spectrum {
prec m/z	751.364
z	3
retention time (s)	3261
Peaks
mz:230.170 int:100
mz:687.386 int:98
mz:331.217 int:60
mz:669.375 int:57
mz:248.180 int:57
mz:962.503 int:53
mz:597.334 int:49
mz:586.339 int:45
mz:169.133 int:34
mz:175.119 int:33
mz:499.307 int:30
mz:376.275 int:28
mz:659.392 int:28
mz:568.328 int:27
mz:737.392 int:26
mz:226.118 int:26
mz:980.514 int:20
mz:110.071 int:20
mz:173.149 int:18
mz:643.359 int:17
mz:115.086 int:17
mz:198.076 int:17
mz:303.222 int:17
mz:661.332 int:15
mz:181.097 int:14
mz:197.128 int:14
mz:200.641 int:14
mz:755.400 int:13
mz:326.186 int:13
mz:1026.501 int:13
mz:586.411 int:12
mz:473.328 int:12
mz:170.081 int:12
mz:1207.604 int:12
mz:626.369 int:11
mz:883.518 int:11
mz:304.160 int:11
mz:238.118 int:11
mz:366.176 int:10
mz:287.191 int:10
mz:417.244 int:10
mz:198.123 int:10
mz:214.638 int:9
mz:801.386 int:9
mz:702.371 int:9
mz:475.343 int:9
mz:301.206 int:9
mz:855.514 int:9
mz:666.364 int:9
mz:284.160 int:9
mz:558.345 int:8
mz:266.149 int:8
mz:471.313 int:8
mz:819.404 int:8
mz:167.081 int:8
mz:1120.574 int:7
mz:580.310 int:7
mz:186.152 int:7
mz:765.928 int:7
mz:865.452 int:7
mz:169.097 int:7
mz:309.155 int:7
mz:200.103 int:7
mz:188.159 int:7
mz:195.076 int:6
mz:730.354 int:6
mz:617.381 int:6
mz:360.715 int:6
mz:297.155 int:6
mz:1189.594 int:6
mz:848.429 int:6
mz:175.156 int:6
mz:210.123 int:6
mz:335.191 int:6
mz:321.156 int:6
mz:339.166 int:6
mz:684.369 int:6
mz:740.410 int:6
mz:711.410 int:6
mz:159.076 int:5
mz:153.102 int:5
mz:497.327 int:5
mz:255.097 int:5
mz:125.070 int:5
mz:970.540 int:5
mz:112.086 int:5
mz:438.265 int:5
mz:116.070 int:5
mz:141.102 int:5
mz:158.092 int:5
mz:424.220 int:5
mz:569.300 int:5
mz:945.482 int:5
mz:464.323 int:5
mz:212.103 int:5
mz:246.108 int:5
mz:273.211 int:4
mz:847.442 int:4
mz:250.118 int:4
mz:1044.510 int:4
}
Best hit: [TMT6plex]-TPASTPVSGT[Phospho]PQASPM[Oxidation]IER, 0.55 / [TMT6plex]-TPASTPVSGTPQAS[Phospho]PM[Oxidation]IER, 0.45
From protein: BAR/IMD domain-containing adapter protein 2-like 1 (BAIAP2L1, Q9UHR4)
Protein's organism: Homo sapiens
Neutral mass: 2251.070 Da
Peak assignments for the first candidate: Imm-R-17 at 112.086, y1-17 at 158.092, y1 at 175.119, cleaved tag at 230.170, int. PVS-18 at 266.149, int. PVS at 284.160, int. PQA at 297.155, a1 at 303.222, y2 at 304.160, b1 at 331.217, y6-17^2+ at 366.176, y3 at 417.244, a3 at 471.313, b3 at 499.307, a4 at 558.345, b4-18 at 568.328, b4 at 586.339, y5-64 at 597.334, a5 at 659.392, y5 at 661.332, b5-18 at 669.375, y6-64 at 684.369, b5 at 687.386, y6-18 at 730.354, y7-64 at 755.400, y7-18 at 801.386, y7 at 819.404, b8 at 970.540, y9-64 at 980.514, y9-18 at 1026.501, y9 at 1044.510

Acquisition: The sample analysed here came from Homo sapiens. Conditions of this sample: strain: HuCCT1; material: biliary tract cancer cells; extract: IMAC phosphopeptide enrichment. Digest: trypsin. Spectra from Q Exactive.